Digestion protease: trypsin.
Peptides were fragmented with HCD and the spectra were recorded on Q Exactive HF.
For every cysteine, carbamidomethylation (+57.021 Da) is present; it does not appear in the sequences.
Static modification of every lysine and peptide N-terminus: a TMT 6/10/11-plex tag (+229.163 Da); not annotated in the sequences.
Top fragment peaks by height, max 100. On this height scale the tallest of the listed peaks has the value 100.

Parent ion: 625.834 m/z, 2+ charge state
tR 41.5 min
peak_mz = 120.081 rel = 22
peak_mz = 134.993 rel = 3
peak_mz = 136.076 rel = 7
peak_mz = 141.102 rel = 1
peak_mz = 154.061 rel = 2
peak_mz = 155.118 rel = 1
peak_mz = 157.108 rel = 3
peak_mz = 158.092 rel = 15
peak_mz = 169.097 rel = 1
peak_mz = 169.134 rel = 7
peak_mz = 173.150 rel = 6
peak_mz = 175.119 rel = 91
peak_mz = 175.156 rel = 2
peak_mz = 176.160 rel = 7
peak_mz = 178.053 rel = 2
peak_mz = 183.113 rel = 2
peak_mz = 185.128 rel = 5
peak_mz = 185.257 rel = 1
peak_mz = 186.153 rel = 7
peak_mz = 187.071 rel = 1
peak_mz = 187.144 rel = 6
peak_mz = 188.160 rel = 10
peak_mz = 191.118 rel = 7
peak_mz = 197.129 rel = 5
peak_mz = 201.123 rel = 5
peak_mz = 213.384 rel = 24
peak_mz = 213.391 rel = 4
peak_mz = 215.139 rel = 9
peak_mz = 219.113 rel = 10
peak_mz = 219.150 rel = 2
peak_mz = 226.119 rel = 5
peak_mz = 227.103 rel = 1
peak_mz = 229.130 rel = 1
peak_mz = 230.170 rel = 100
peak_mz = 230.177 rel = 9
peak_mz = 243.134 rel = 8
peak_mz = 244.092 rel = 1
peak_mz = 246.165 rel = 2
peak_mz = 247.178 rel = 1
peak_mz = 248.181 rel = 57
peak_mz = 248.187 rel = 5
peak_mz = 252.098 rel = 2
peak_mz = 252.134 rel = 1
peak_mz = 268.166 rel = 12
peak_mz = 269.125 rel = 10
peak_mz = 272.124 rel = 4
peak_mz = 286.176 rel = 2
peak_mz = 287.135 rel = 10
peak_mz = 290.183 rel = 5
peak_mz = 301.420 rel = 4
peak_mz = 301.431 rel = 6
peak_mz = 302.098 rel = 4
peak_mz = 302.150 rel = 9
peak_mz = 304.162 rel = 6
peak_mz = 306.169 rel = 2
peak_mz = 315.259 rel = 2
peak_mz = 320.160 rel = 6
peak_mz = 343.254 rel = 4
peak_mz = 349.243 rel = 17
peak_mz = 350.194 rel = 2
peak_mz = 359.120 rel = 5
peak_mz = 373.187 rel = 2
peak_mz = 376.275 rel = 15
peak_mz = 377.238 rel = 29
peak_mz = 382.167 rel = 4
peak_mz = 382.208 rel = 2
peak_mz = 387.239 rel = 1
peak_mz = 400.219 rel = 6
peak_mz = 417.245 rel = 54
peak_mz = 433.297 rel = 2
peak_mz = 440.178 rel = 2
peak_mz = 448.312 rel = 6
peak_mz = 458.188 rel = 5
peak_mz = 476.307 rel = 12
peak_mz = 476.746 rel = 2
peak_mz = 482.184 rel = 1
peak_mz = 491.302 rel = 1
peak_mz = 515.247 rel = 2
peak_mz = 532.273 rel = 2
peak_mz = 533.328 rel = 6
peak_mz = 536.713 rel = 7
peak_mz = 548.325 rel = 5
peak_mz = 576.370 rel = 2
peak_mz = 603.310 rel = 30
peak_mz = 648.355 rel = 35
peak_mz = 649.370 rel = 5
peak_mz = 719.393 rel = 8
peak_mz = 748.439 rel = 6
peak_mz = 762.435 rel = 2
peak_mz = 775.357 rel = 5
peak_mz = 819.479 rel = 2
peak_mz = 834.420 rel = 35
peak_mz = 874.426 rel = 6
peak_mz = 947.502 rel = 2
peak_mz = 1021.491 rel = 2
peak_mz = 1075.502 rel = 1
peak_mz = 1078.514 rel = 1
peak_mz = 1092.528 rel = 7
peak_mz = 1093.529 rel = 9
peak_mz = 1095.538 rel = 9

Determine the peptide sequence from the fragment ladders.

Precursor (2+) at m/z 625.834: neutral mass 1249.653 Da.

y ions, from the C-terminus, starting at water plus a proton (19.018):
y1 175.119: +156.101 = R
y2 304.162: +129.043 = E
y3 417.245: +113.083 = L/I
y4 532.273: +115.028 = D
y5 603.310: +71.037 = A
y7 775.357: +172.047 = a gap (could be D + G, in either order)
y8 874.426: +99.069 = V
Subtracting the last y ion from MH+: 376.23 = F with the terminal +229.16

b series read N-terminus first; origin at a proton (1.007):
b1 377.238: +376.231 = F with the terminal +229.16
b2 476.307: +99.069 = V
b3 533.328: +57.021 = G
b4 648.355: +115.027 = D
b5 719.393: +71.038 = A
b6 834.420: +115.027 = D
b7 947.502: +113.082 = L/I
Delta mass, final b ion to full peptide (MH+ minus water): 285.15 = a gap (could be E + R, or V + W, in either order)

Peptide match FVGDADLER; calc. mass 1249.651 Da. The ladders do not distinguish L from I.

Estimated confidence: 99%
Fragment ions:
175.119,y1
304.162,y2
417.245,y3
532.273,y4
603.310,y5
775.357,y7
874.426,y8
377.238,b1
476.307,b2
533.328,b3
648.355,b4
719.393,b5
834.420,b6
947.502,b7
157.108,y1-18
158.092,y1-17
287.135,y2-17
400.219,y3-17
515.247,y4-17
349.243,a1
448.312,a2
187.071,int(DA)
215.139,int(LE-28)
243.134,int(LE)
244.092,int(GDA)
272.124,int(VGD)
302.098,int(DAD)
359.120,int(GDAD)
120.081,immonium F
230.170,tag ion